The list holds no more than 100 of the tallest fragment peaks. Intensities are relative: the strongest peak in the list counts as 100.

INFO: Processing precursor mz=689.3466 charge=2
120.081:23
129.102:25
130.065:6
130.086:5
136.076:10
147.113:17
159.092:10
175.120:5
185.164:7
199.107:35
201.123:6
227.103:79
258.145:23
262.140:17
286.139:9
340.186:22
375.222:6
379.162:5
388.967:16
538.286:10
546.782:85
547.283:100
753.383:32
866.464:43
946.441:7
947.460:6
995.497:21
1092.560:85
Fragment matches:
- y1, 147.113
- y2, 262.140
- y3, 375.222
- y4, 538.286
- y6, 753.383
- y7, 866.464
- y8, 995.497
- y9, 1092.560
- y9++, 546.782
- b3, 286.139
- y1-H2O, 129.102
- y1-NH3, 130.086
- a3, 258.145
- internal-PE-CO, 199.107
- internal-IS, 201.123
- internal-PE, 227.103
- internal-IPE, 340.186
- internal-SQY, 379.162
- imm(Y), 136.076
- y9++ M+1, 547.283
Call: DGIPEISQYLDK (very strong)
Mods: none
Theoretical neutral mass: 1376.6824 Da
Error: -2.7 ppm
Intensity explained: 89%
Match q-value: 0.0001
Precursor neutral mass: 1376.679 Da

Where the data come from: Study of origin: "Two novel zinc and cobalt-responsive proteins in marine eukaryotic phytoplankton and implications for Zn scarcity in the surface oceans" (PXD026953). Log-phase biomass pooled from duplicate cultures; SDS/HEPES lysis, DTT/iodoacetamide, magnetic bead (SP3-like) cleanup, overnight trypsin digestion; reverse-phase LC-MS/MS on a Q Exactive, technical triplicate injections, spectral counting. The sample: organism: Thalassiosira pseudonana; strain: CCMP1335; material: whole cells; treatment: zinc added (no cobalt); time: log phase; medium: EDTA-buffered trace metal seawater medium. Protease used: trypsin. Analysis was carried out on Q Exactive.